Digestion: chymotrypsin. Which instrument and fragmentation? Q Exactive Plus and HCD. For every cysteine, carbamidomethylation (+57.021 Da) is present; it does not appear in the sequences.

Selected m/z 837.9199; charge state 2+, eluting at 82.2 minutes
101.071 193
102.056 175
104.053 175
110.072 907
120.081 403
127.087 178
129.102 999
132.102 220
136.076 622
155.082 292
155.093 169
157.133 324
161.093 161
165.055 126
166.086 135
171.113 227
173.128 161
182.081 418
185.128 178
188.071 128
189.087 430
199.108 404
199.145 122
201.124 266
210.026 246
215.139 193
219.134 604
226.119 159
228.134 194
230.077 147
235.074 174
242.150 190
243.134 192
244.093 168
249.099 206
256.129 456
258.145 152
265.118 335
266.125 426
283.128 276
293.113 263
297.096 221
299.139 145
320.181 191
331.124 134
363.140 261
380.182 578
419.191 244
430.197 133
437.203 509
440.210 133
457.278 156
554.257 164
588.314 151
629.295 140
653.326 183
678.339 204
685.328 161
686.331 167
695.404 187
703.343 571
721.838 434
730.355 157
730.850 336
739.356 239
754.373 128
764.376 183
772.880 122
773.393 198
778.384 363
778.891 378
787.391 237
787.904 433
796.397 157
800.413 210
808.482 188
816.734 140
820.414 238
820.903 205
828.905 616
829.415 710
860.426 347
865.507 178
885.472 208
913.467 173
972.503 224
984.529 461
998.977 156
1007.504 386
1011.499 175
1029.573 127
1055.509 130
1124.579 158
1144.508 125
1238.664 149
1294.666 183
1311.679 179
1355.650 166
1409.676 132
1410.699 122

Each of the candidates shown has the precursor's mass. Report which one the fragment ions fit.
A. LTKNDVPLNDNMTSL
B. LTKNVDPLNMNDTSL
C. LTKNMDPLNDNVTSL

Best fit: C

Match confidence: almost certain
Matched peaks: 104.053 = immonium M | 132.102 = y1 | 201.124 = y2-18 | 215.139 = b2 | 219.134 = y2 | 320.181 = y3 | 440.210 = int DPLN | 457.278 = b4 | 554.257 = int PLNDN | 588.314 = b5 | 653.326 = int PLNDNV | 678.339 = b12^2+ | 685.328 = b6-18 | 686.331 = b6-17 | 703.343 = b6 | 721.838 = y13-18^2+ | 730.850 = y13^2+ | 772.880 = y14-17^2+ | 800.413 = b7 | 828.905 = parent-18^2+ | 829.415 = parent-17^2+ | 913.467 = b8 | 972.503 = y9 | 1355.650 = b12